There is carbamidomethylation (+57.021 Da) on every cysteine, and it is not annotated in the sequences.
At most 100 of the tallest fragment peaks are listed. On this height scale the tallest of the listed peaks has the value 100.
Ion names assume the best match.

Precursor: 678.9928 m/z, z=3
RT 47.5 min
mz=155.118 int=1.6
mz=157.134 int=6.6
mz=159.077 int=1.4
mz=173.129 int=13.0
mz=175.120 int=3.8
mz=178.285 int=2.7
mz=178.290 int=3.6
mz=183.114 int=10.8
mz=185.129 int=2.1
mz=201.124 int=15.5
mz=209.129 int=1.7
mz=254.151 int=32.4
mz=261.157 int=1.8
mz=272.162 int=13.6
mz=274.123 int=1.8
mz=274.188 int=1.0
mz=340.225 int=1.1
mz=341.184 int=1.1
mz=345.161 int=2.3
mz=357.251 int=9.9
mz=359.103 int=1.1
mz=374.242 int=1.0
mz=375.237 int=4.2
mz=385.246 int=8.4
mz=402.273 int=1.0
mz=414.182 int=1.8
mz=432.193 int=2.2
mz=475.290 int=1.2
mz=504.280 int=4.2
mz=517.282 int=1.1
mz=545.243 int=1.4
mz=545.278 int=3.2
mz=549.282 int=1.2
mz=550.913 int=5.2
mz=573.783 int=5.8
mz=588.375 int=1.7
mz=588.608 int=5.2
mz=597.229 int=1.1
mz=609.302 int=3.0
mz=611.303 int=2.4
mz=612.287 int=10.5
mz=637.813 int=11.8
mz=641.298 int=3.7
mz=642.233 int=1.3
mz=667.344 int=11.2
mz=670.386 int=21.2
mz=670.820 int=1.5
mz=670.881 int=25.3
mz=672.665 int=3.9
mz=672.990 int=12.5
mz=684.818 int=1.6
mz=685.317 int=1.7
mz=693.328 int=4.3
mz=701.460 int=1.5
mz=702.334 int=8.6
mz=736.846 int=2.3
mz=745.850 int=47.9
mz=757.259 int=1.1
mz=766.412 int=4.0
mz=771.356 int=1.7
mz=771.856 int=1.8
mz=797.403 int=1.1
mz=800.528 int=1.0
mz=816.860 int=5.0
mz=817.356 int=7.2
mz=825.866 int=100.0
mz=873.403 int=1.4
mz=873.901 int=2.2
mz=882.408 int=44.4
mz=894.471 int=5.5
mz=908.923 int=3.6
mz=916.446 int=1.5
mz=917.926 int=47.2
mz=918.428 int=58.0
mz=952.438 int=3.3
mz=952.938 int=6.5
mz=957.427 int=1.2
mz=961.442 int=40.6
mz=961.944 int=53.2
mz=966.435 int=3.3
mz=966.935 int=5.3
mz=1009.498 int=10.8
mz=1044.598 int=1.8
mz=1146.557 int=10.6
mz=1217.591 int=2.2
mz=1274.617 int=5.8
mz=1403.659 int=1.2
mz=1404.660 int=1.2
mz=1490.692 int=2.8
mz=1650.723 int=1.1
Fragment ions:
| m/z | ion |
|---|---|
| 157.134 | int AL-CO |
| 159.077 | int SA |
| 173.129 | a2 |
| 175.120 | y1 |
| 183.114 | b2-H2O |
| 185.129 | int AL |
| 201.124 | b2 |
| 254.151 | b3-H2O |
| 272.162 | b3 |
| 274.123 | int LC |
| 274.188 | y2 |
| 345.161 | int ALC |
| 357.251 | a4 |
| 375.237 | y3 |
| 385.246 | b4 |
| 432.193 | int SALC |
| 504.280 | y4 |
| 517.282 | a5 |
| 545.278 | b5 |
| 573.783 | y9²⁺ |
| 588.608 | y15³⁺ |
| 609.302 | y10²⁺ |
| 612.287 | y16³⁺ |
| 637.813 | y11²⁺ |
| 641.298 | y17³⁺ |
| 667.344 | y5 |
| 672.990 | precursor-H2O³⁺ |
| 684.818 | b13²⁺ |
| 685.317 | b13²⁺ iso1 |
| 693.328 | y12-H2O²⁺ |
| 702.334 | y12²⁺ |
| 736.846 | y13-H2O²⁺ |
| 745.850 | y13²⁺ |
| 766.412 | y6 |
| 816.860 | y14-H2O²⁺ |
| 817.356 | y14-NH3²⁺ |
| 825.866 | y14²⁺ |
| 873.403 | y15-H2O²⁺ |
| 873.901 | y15-NH3²⁺ |
| 882.408 | y15²⁺ |
| 894.471 | y7 |
| 908.923 | y16-H2O²⁺ |
| 917.926 | y16²⁺ |
| 918.428 | y16²⁺ iso1 |
| 952.438 | y17-H2O²⁺ |
| 952.938 | y17-NH3²⁺ |
| 961.442 | y17²⁺ |
| 961.944 | y17²⁺ iso1 |
| 1009.498 | y8 |
| 1146.557 | y9 |
| 1217.591 | y10 |
| 1274.617 | y11 |
| 1403.659 | y12 |
| 1404.660 | y12 iso1 |
| 1490.692 | y13 |
| 1650.723 | y14 |
Peptide matches:
1. LSALCSEGAHDQVYETVR, probability 0.99
PTMs: only the fixed ones; Calculated mass: 2033.9477 Da; Intensity explained: 86%; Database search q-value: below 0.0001; Protein match: Fatty acid metabolism regulator protein (fadR, P0A8V8); Species: Escherichia coli; Stretches of unproven order: none

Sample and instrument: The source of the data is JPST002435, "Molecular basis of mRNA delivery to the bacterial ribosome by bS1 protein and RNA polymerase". The sample originates from Escherichia coli. Conditions of this sample: fraction: peptide SEC fraction 10. The proteins were cleaved with trypsin. Recorded with HCD fragmentation (instrument: Orbitrap Fusion Lumos).